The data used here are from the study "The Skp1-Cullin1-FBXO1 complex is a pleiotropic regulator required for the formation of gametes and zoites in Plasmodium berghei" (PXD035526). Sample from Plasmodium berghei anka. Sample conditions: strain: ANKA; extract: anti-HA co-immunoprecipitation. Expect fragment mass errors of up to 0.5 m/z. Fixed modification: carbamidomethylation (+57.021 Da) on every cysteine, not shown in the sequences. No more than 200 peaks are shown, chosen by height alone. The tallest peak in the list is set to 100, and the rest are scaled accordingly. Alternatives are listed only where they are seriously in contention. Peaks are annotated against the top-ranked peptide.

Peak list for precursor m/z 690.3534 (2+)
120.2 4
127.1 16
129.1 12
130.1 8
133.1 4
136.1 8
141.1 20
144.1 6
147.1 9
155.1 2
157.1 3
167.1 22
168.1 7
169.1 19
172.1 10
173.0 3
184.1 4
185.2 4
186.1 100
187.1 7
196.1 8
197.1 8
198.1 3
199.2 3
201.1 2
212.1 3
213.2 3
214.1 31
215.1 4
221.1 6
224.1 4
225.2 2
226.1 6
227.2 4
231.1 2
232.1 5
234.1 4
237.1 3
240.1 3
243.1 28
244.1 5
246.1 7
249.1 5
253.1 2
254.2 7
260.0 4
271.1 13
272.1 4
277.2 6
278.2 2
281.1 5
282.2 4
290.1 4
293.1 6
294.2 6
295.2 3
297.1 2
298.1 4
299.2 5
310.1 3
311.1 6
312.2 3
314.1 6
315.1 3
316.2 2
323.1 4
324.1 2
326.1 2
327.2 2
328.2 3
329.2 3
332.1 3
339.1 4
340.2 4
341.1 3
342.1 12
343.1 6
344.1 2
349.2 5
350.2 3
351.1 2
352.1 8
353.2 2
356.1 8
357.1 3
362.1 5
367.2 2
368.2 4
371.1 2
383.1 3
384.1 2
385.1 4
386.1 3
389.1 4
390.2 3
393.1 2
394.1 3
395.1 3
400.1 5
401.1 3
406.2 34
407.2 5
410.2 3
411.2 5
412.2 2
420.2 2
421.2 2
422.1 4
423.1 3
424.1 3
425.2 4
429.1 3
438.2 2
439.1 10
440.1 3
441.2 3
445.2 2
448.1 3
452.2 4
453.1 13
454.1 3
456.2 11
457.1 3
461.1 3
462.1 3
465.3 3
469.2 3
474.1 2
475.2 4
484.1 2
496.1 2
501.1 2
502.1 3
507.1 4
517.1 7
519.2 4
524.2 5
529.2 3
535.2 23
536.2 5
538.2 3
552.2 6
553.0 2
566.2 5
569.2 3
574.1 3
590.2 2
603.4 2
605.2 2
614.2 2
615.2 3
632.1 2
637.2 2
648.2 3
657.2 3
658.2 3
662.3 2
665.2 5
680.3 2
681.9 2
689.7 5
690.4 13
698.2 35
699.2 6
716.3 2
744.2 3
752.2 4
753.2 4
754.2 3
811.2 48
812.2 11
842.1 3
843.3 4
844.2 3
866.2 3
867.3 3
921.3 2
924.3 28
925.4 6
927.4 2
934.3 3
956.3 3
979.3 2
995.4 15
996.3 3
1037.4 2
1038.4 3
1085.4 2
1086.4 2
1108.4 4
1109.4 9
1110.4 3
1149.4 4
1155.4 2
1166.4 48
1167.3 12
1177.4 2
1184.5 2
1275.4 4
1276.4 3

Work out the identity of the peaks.
147.1 y1
246.1 y2
406.2 y3
535.2 y4
698.2 y5
811.2 y6
924.3 y7
995.4 y8
1109.4 y9
1166.4 y10
214.1 b2
271.1 b3
385.1 b4
456.2 b5
569.2 b6
129.1 y1-H2O
197.1 b2-NH3
253.1 b3-H2O
368.2 b4-NH3
438.2 b5-H2O
439.1 b5-NH3
186.1 a2
243.1 a3
407.2 y3 iso1
440.1 b5-NH3 iso1
457.1 b5 iso1
536.2 y4 iso1
699.2 y5 iso1
812.2 y6 iso1
925.4 y7 iso1
996.3 y8 iso1
1110.4 y9 iso1
1167.3 y10 iso1

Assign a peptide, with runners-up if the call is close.
NVGNAILYECVK, probability 99%

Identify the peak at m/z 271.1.
Peak m/z 271.1 -> b3: the first 3 residues (NVG), charge 1+.